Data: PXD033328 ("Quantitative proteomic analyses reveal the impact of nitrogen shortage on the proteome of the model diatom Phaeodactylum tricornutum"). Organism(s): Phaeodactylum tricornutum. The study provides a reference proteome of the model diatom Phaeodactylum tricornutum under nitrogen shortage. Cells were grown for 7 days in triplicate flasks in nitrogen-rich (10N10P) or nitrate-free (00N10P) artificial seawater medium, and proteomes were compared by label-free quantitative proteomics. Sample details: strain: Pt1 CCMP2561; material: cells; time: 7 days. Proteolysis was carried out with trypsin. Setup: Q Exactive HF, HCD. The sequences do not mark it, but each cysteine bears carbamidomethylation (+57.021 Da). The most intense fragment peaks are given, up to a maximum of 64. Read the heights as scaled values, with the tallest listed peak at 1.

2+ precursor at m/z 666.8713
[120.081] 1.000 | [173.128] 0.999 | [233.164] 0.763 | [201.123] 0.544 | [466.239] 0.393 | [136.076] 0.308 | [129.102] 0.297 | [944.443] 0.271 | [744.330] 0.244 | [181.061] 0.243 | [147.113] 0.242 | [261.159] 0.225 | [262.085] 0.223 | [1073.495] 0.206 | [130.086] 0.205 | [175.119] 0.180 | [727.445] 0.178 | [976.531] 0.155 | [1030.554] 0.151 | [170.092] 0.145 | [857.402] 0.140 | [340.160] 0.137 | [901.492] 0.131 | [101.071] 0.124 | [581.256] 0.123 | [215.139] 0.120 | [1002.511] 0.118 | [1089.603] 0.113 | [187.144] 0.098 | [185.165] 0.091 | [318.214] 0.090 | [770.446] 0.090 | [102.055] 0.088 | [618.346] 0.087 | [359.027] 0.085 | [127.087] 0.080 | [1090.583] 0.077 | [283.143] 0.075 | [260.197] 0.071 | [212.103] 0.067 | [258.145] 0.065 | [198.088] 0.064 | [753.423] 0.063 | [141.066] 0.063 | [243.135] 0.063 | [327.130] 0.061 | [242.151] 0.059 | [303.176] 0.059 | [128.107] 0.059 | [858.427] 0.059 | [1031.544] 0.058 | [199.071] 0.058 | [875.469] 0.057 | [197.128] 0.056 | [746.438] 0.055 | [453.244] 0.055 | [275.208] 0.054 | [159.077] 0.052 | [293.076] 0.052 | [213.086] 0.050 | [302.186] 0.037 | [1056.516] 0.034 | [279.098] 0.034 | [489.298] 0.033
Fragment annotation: nothing assigned
Candidates: none found
Measured neutral mass: 1331.728 Da